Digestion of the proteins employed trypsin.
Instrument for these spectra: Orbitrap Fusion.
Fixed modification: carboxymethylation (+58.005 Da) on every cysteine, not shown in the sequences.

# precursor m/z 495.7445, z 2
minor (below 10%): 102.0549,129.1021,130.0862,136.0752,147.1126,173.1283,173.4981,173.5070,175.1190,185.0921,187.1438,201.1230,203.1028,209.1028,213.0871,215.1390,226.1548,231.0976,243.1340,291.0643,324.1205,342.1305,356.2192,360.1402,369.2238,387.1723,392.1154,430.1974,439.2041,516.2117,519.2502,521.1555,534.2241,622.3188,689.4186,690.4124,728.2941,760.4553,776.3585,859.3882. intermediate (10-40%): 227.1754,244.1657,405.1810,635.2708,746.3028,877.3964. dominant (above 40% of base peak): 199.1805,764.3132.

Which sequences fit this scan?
{"LLETECPK": 0.99}

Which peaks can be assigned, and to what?
immonium E = 102.0549; y1-H2O = 129.1021; y1-NH3 = 130.0862; y1 = 147.1126; a2 = 199.1805; internal ET-CO = 203.1028; internal ET-H2O = 213.0871; internal LE-CO = 215.1390; y2-H2O = 226.1548; b2 = 227.1754; internal ET = 231.0976; internal LE = 243.1340; y2 = 244.1657; internal EC = 291.0643; internal ETE-H2O = 342.1305; b3 = 356.2192; internal ETE = 360.1402; y3-H2O = 387.1723; internal TEC = 392.1154; y3 = 405.1810; y7-H2O^2 = 430.1974; y7^2 = 439.2041; y4-H2O = 516.2117; internal ETEC = 521.1555; y4 = 534.2241; y5 = 635.2708; y6-H2O = 746.3028; y6 = 764.3132; y7-H2O = 859.3882; y7 = 877.3964

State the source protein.
Protein S100 (S100A8, C3S7K5), residues 37 to 44.

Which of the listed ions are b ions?
b2 and b3.

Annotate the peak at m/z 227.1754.
m/z 227.1754 is b2: the first 2 residues (LL), charge 1+.